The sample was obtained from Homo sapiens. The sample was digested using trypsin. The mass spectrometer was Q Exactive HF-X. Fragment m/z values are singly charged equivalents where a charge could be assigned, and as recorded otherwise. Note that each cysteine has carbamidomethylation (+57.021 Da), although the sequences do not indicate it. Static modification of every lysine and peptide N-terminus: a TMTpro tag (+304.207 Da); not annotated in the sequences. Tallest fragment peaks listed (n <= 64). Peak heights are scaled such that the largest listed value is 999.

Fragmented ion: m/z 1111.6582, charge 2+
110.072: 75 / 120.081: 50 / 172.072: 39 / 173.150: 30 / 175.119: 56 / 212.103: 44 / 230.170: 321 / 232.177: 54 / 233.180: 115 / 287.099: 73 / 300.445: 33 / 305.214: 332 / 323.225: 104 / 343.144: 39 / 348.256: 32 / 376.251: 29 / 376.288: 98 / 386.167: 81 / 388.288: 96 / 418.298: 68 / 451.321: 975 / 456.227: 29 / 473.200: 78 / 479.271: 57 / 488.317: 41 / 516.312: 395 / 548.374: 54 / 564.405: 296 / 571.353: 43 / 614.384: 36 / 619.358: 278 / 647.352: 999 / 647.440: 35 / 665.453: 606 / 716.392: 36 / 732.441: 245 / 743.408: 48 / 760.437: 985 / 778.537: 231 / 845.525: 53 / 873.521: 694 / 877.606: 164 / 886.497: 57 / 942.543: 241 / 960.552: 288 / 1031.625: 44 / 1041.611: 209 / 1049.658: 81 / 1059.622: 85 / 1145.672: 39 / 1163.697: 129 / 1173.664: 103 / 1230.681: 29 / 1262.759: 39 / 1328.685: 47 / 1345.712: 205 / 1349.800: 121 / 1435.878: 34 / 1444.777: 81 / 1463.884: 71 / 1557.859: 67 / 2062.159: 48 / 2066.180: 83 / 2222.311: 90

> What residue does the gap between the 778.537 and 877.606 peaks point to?
Spacing 99.069 -> valine (V), residue mass 99.068.

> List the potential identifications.
PNMIISVNGDVITIK
Probability: 99%
Other candidates: nothing close

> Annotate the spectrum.
int. NG 172.072, int. NGD 287.099, intact tag 305.214, int. VNGD 386.167, y1 451.321, a2 488.317, b2 516.312, y2 564.405, a3 619.358, b3 647.352, y3-H2O 647.440, y3 665.453, a4 732.441, b4-NH3 743.408, b4 760.437, y4 778.537, a5 845.525, b5 873.521, y5 877.606, b6-H2O 942.543, b6 960.552, a7 1031.625, b7-H2O 1041.611, y7 1049.658, b7 1059.622, a8 1145.672, y8 1163.697, b8 1173.664, b9 1230.681, y9 1262.759, b10-NH3 1328.685, b10 1345.712, y10 1349.800, b11 1444.777, b12 1557.859, parent 2222.311

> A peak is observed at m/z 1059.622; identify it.
The signal at m/z 1059.622 is annotated b7: the first 7 residues (PNMIISV), charge 1+.

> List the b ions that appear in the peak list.
b2, b3, b4, b5, b6, b7, b8, b9, b10, b11 and b12.